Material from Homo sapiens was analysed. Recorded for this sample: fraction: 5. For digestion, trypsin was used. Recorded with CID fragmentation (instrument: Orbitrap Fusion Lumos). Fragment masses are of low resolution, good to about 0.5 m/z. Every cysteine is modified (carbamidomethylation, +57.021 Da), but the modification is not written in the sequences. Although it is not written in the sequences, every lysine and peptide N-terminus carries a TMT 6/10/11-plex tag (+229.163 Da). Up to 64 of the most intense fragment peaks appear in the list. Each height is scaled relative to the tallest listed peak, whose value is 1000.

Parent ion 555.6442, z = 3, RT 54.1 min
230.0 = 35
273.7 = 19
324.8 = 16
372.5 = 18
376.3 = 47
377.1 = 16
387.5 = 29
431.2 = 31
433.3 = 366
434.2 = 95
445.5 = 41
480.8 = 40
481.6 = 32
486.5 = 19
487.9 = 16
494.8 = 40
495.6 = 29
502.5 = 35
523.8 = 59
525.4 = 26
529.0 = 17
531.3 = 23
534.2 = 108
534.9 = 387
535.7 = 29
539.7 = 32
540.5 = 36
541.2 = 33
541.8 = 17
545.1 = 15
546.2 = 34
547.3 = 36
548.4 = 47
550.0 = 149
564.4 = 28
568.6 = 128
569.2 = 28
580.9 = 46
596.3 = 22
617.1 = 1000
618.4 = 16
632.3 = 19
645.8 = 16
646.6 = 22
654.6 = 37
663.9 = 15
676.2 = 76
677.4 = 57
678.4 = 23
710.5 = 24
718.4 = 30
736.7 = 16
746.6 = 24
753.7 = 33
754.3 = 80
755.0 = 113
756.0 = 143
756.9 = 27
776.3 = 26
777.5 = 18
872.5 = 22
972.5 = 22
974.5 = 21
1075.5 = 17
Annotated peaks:
y(1)	376.3
y(2)	433.3
y(2) isotope	434.2
b(5) 2+	445.5
b(6) 2+	494.8
y(3)-NH3	531.3
y(3)	548.4
prec-H2O 3+	550.0
b(8) 2+	617.1
Call: CRFPVVEN[Deamidated]GK, 0.99
Theoretical neutral mass: 1663.9122 Da | Mass error: -0.8 ppm | Explained intensity: 44% | Bond coverage: 5 of 9 | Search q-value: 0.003